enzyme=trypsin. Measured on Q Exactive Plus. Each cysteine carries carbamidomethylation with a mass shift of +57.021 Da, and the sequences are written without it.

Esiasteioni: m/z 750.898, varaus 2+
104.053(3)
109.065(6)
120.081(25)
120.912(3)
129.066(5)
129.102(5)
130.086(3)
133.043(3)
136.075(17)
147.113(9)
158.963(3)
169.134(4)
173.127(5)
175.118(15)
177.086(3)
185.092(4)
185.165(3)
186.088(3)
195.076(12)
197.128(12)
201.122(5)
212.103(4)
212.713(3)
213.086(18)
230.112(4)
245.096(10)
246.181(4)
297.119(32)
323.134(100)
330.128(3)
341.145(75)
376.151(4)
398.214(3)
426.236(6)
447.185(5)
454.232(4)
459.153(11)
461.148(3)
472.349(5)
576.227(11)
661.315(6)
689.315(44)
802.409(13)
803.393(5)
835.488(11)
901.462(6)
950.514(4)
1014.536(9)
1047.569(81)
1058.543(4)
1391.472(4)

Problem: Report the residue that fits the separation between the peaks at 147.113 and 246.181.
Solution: The peaks are 99.068 apart, matching valine (V) with residue mass 99.068.

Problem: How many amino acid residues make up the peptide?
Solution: A total of 13 residues.

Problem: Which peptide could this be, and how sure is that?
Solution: [Gln->pyro-Glu]-QTQIPDYAELIVK [99%]

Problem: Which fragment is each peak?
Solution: 323.134 -> b3-H2O; 1047.569 -> y9; 341.145 -> b3; 689.315 -> PDYAEL internal; 213.086 -> b2; 136.075 -> immonium Y; 195.076 -> b2-H2O; 835.488 -> y7; 576.227 -> PDYAE internal; 147.113 -> y1; 426.236 -> a4; 447.185 -> PDYA internal; 472.349 -> y4; 129.102 -> y1-H2O; 376.151 -> PDY internal; 454.232 -> b4; 185.092 -> a2; 230.112 -> TQ internal; 212.103 -> TQ-H2O internal; 246.181 -> y2; 950.514 -> y8; 130.086 -> y1-NH3

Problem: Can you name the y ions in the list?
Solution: y1, y2, y4, y7, y8 and y9.

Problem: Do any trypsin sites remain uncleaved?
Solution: No missed sites.

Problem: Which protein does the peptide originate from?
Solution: Neurofibromin (Nf1, Q04690), residues 2723 to 2735.

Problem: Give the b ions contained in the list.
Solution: b2, b3 and b4.